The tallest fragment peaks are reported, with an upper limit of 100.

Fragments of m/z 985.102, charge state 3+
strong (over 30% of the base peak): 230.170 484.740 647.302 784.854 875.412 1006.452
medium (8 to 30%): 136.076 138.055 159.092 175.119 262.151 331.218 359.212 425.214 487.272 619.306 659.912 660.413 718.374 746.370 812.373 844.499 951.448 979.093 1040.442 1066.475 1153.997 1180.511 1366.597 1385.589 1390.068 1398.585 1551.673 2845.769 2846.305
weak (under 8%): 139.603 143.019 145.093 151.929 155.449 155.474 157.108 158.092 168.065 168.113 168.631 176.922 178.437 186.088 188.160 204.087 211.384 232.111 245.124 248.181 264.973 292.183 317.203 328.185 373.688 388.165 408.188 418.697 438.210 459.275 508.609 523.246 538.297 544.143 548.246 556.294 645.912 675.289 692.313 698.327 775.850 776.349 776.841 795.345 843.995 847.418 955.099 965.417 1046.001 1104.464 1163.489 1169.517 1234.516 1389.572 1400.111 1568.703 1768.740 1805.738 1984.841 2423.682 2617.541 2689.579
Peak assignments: y1 +R = 175.12; y2 +S = 262.15; y3 +Y = 425.21; y4 +L = 538.30; y5 +C[Carbamidomethyl] = 698.33; y6 +N = 812.37; y7 2+ +R = 484.74; y10 2+ +WND = 692.31; y12 +GQ = 1568.70; y12 2+ = 784.85; y17 2+ = 1104.46; y18 2+ +V = 1154.00; b1 +[TMT6plex]-E = 359.21; b2 +Q = 487.27; b3 +C[Carbamidomethyl] = 647.30; b4 +V = 746.37; b5 +E = 875.41; b6 +M = 1006.45; b7 +Y = 1169.52; b9 +TD = 1385.59; y1-H2O = 157.11; y1-NH3 = 158.09; y2-NH3 = 245.12; y3-NH3 = 408.19; y6-NH3 = 795.35; y7-NH3 = 951.45; y8-NH3 = 1066.48; y9-NH3 = 1180.51; y10-NH3 = 1366.60; y12-NH3 = 1551.67; y12-H2O 2+ = 775.85; y15-H2O 2+ = 965.42; a1 = 331.22; a2 = 459.28; a3 = 619.31; a4 = 718.37; a5 = 847.42; precursor-H2O 3+ = 979.09; GQ internal = 186.09; QC[Carbamidomethyl]V internal = 388.17; Y immonium = 136.08; W immonium = 159.09; intact tag = 230.17; y12-H2O 2+ iso1 = 776.35
Matches: {"[TMT6plex]-EQC[Carbamidomethyl]VEMYTDGQWNDRNC[Carbamidomethyl]LYSR": "near certain"}
Mods: a TMT 6/10/11-plex tag on the N-terminus, carbamidomethylation on C3 and carbamidomethylation on C17
Calculated monoisotopic mass: 2952.2792 Da
Backbone bonds with an ion: 16 of 20
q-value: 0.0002
Neutral mass: 2952.284 Da
Stretches of unproven order: T8-D9, G10-Q11, W12-D14

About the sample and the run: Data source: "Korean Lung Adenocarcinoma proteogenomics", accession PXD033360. The sample is from Homo sapiens. The sample: material: lung tissue; clinical group: never-smoker lung adenocarcinoma without EGFR or ALK alteration; extract: tryptic peptides, high-pH reversed-phase fraction, global proteome; fraction: 17. The proteins had been digested by trypsin. The instrument was Q Exactive, and the fragmentation method was HCD.